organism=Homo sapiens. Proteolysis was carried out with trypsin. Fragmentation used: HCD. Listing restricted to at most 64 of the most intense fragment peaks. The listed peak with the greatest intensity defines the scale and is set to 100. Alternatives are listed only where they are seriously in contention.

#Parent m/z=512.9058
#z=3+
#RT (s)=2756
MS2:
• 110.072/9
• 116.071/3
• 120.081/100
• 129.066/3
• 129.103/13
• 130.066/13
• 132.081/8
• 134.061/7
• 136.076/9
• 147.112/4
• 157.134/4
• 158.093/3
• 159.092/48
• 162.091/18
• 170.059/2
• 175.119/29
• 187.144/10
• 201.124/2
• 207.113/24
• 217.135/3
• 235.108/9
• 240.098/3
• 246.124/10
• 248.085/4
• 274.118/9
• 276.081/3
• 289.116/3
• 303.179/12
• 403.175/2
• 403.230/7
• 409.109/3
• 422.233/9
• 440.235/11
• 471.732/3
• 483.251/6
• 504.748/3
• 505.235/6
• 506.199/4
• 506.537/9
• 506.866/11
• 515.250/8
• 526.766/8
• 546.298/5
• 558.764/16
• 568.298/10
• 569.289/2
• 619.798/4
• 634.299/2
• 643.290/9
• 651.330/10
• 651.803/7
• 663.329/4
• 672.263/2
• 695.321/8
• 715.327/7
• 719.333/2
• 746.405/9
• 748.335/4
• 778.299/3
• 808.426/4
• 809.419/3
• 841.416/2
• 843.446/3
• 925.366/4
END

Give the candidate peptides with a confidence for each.
1. FSWSSNLM[Oxidation]QHQR | near certain, 99%

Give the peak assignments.
imm. F 120.081
imm. W 159.092
y1 175.119
a2 207.113
y9^2 558.764
y2 303.179
y3 440.235
y4 568.298
y5-CH4SO 651.330
SW-CO internal 246.124
SW internal 274.118
imm. H 110.072
b2 235.108
y10-NH3^2 643.290
y9-CH4SO^2 526.766
y11^2 695.321
y8^2 515.250
y10^2 651.803
y5 715.327
y8-CH4SO^2 483.251
y7^2 471.732
SSN internal 289.116
y1-NH3 158.093
b3-H2O 403.175

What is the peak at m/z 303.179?
Assignment for m/z 303.179: y2, i.e. the last 2 residues (QR), charge 1+.